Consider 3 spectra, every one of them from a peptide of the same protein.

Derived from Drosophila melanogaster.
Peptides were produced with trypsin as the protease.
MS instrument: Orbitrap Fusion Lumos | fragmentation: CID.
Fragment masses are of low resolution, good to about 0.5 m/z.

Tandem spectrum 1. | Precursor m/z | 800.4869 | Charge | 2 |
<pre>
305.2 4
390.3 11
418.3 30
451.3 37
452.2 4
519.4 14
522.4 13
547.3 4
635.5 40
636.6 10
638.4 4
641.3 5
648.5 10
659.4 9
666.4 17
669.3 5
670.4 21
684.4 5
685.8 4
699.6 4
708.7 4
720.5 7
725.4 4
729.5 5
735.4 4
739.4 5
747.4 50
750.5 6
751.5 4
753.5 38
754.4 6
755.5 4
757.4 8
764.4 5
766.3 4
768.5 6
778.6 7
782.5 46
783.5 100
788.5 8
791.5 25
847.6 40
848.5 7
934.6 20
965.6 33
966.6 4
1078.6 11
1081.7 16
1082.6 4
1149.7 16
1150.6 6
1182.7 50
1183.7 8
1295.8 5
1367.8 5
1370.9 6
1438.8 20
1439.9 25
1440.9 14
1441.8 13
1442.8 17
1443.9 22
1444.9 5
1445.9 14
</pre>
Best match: [TMTpro]-ITFSPDLAK[TMTpro] (confident, 99%)
Peaks accounted for: {"y8+": 1182.7, "y5+": 847.6, "y3+": 635.5, "b4+": 753.5, "y1+": 451.3, "b6+": 965.6, "b1+": 418.3, "precursor-H2O++": 791.5, "y6+": 934.6, "b3+": 666.4, "b8+": 1149.7, "y7+": 1081.7, "b2+": 519.4, "y2+": 522.4, "a1+": 390.3, "b7+": 1078.6, "y3+ isotope": 636.6, "b3-H2O+": 648.5, "y8+ isotope": 1183.7, "y5+ isotope": 848.5, "b4+ isotope": 754.4, "b8+ isotope": 1150.6, "y4+": 750.5, "b4-H2O+": 735.4, "a4+": 725.4, "y1+ isotope": 452.2, "y7+ isotope": 1082.6, "b6+ isotope": 966.6, "a3+": 638.4}

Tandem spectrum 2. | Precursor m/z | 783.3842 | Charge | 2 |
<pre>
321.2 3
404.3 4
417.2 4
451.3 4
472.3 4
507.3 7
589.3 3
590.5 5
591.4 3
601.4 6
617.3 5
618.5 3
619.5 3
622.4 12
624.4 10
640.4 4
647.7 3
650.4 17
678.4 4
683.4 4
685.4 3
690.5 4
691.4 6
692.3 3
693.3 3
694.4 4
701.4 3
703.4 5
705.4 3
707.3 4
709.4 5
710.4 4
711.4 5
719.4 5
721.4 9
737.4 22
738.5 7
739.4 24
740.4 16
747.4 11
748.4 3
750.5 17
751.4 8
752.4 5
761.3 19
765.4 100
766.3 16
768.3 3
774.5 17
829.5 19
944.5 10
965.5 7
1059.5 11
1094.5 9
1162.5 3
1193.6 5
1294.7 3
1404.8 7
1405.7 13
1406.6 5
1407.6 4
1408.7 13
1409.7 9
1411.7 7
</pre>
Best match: [TMTpro]-SDDDVEEVTPR (confident, 99%)
Peaks accounted for: {"b4+": 737.4, "y7+": 829.5, "precursor-H2O++": 774.5, "b3+": 622.4, "y9+": 1059.5, "y8+": 944.5, "b7+": 1094.5, "b6+": 965.5, "b4+ isotope": 738.5, "b2+": 507.3, "y5+": 601.4, "a4+": 709.4, "b4-H2O+": 719.4, "b8+": 1193.6, "y4+": 472.3, "b9+": 1294.7}

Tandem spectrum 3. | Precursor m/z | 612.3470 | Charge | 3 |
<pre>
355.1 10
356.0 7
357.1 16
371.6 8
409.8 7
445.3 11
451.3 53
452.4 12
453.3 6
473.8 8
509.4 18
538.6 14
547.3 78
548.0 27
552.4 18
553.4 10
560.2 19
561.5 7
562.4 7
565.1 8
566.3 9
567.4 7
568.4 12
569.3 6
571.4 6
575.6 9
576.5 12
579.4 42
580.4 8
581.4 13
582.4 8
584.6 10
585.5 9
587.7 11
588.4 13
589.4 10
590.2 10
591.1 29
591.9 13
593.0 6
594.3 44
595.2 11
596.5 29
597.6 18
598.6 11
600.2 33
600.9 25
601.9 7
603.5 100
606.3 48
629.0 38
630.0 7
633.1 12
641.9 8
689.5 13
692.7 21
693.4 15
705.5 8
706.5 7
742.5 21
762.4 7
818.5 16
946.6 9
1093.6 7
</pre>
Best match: [TMTpro]-ALSIEQM[Oxidation]YQK[TMTpro] (confident, 99%)
Peaks accounted for: {"b7++": 547.3, "y1+": 451.3, "precursor-H2O+++": 606.3, "y2+": 579.4, "b8++": 629.0, "y3+": 742.5, "y5++": 509.4, "b5+": 818.5, "b4+": 689.5, "b3+": 576.5, "y1+ isotope": 452.4, "y4++": 445.3, "b6+": 946.6, "y2+ isotope": 580.4, "b6++": 473.8, "y2-H2O+": 561.5, "b5++": 409.8, "b7+": 1093.6}

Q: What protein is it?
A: DNA topoisomerase 2 (Top2, P15348).

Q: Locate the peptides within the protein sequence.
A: ALSIEQMYQK (7-16), ITFSPDLAK (198-206), SDDDVEEVTPR (1344-1354).

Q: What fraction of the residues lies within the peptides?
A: 30 of 1447 residues (2%).